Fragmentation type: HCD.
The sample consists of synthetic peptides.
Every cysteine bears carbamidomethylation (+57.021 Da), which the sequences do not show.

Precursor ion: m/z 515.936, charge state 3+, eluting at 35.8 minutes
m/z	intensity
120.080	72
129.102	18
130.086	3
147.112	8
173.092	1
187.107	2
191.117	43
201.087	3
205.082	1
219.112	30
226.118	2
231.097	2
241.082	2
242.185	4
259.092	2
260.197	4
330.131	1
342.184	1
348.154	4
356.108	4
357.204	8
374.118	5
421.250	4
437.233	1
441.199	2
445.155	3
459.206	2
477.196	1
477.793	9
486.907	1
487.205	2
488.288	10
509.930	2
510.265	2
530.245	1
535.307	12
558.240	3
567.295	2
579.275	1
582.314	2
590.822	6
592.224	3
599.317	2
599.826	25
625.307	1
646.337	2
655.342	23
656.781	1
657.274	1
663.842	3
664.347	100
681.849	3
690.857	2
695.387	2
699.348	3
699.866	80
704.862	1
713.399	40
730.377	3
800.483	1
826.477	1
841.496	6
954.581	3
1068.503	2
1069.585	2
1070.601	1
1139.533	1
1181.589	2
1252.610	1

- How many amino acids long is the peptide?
  13 residues long.

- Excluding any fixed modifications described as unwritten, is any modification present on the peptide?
  None.

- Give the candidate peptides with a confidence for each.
  FAEEDLKPQPMIK
Estimated probability: 0.99

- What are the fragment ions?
  y1 +K 147.112
y2 +I 260.197
y4 +PM 488.288
y6 +PQ 713.399
y6^2+ 357.204
y7 +K 841.496
y7^2+ 421.250
y8 +L 954.581
y8^2+ 477.793
y9^2+ +D 535.307
y10^2+ +E 599.826
y11^2+ +E 664.347
y12^2+ +A 699.866
b2 +FA 219.112
b3 +E 348.154
b4 +E 477.196
b5 +D 592.224
y1-18 129.102
y1-17 130.086
y2-18 242.185
y5-17 599.317
y10-18^2+ 590.822
y11-18^2+ 655.342
y12-18^2+ 690.857
a2 191.117
precursor-18^3+ 509.930
precursor-17^3+ 510.265
AE-28 internal 173.092
AE internal 201.087
PQ internal 226.118
EE-28 internal 231.097
EE-18 internal 241.082
EE internal 259.092
AEE internal 330.131
PMI internal 342.184
EED-18 internal 356.108
EED internal 374.118
AEED internal 445.155
EEDL internal 487.205
PQPMI internal 567.295
imm. F 120.080

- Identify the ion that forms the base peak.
  m/z 664.347 is identified as y11^2+, representing the last 11 residues (EEDLKPQPMIK), charge 2+.

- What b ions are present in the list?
  b2, b3, b4 and b5.

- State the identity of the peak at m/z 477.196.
  m/z 477.196 is b4: the first 4 residues (FAEE), charge 1+.